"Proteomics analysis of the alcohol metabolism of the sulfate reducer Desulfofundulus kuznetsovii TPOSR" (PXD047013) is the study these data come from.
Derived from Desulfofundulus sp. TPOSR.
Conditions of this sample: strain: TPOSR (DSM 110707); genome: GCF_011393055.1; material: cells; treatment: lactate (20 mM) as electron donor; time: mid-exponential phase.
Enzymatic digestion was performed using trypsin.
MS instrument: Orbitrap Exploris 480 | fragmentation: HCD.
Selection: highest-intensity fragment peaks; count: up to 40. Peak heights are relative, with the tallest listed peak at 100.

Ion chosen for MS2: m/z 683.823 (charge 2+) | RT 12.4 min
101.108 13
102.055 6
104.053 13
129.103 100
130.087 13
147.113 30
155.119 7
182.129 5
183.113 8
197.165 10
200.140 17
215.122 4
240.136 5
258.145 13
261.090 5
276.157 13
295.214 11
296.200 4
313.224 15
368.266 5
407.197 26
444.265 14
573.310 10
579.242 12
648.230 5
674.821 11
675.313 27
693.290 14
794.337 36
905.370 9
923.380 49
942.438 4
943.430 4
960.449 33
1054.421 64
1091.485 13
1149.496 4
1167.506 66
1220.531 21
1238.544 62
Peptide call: KALMETNGDMEK
Certainty: firm, 99%
Could also be: none close
Monoisotopic mass: 1365.6268 Da
Share of listed intensity explained: 95%
Bonds covered: 10 of 11
From protein: Elongation factor Ts (tsf, A0A1M6B2X9)
Residues: 25-36
Order taken from the database: G8-D9
Labelled peaks: y1-H2O+ at 129.103, y10+ at 1167.506, y9+ at 1054.421, y11+ at 1238.544, y8+ at 923.380, y7+ at 794.337, b9+ at 960.449, y1+ at 147.113, prec-NH3++ at 675.313, y3+ at 407.197, b11+ at 1220.531, b2+ at 200.140, b3+ at 313.224, y6+ at 693.290, b4+ at 444.265, a1+ at 101.108, y1-NH3+ at 130.087, M immonium at 104.053, y2+ at 276.157, b10+ at 1091.485, y2-H2O+ at 258.145, y5+ at 579.242, prec-H2O++ at 674.821, b3-H2O+ at 295.214, b5+ at 573.310, y8-H2O+ at 905.370, b2-NH3+ at 183.113, E immonium at 102.055, b2-H2O+ at 182.129, ME internal at 261.090, b3-NH3+ at 296.200, b9-NH3+ at 943.430, y10-H2O+ at 1149.496, b9-H2O+ at 942.438